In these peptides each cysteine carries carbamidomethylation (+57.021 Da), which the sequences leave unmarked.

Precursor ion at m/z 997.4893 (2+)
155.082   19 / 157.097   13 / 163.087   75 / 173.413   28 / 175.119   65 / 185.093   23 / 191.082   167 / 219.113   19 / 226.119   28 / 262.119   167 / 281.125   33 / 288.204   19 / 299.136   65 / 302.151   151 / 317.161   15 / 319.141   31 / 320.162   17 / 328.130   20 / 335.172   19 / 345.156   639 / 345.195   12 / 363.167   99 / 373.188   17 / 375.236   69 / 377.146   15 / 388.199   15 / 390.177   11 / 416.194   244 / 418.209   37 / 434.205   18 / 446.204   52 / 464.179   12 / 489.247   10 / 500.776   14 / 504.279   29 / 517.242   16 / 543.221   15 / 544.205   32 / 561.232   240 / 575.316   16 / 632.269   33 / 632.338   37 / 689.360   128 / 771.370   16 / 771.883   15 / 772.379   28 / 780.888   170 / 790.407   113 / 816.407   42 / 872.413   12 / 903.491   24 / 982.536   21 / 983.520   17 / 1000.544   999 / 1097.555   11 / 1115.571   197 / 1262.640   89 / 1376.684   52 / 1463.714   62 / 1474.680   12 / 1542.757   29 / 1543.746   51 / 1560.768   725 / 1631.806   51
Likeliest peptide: [Carbamyl]-FATAPSNFDPLTGGAESIR
Certainty: 85%
Modifications: carbamylation on the N-terminus
Monoisotopic mass: 1992.9541 Da
Precursor mass error: +5.0 ppm
From protein: EfeO-type cupredoxin-like domain-containing protein (NITINOP_0638, A0A0S4KQI3)
Location: 119-137
Species: Candidatus Nitrospira
Peak assignments:
| m/z | ion |
|---|---|
| 157.097 | int(PS-CO) |
| 163.087 | a1 |
| 175.119 | y1 |
| 185.093 | int(PS) |
| 191.082 | b1 |
| 262.119 | b2 |
| 281.125 | int(PSN-H2O) |
| 288.204 | y2 |
| 299.136 | int(PSN) |
| 335.172 | a3 |
| 345.156 | b3-H2O |
| 363.167 | b3 |
| 375.236 | y3 |
| 377.146 | int(NFD) |
| 416.194 | b4-H2O |
| 434.205 | b4 |
| 446.204 | int(PSNF) |
| 464.179 | int(SNFD) |
| 500.776 | y10^2 |
| 504.279 | y4 |
| 561.232 | int(PSNFD) |
| 575.316 | y5 |
| 632.338 | y6 |
| 689.360 | y7 |
| 771.883 | y15-H2O^2 |
| 772.379 | y15-NH3^2 |
| 780.888 | y15^2 |
| 790.407 | y8 |
| 816.407 | y16^2 |
| 903.491 | y9 |
| 982.536 | y10-H2O |
| 983.520 | y10-NH3 |
| 1000.544 | y10 |
| 1097.555 | y11-H2O |
| 1115.571 | y11 |
| 1262.640 | y12 |
| 1376.684 | y13 |
| 1463.714 | y14 |
| 1542.757 | y15-H2O |
| 1543.746 | y15-NH3 |
| 1560.768 | y15 |
| 1631.806 | y16 |

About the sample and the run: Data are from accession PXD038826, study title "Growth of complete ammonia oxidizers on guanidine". The sample comes from Candidatus Nitrospira inopinata. Enzyme used for proteolysis: trypsin. Fragmentation by HCD; spectra measured on Q Exactive HF.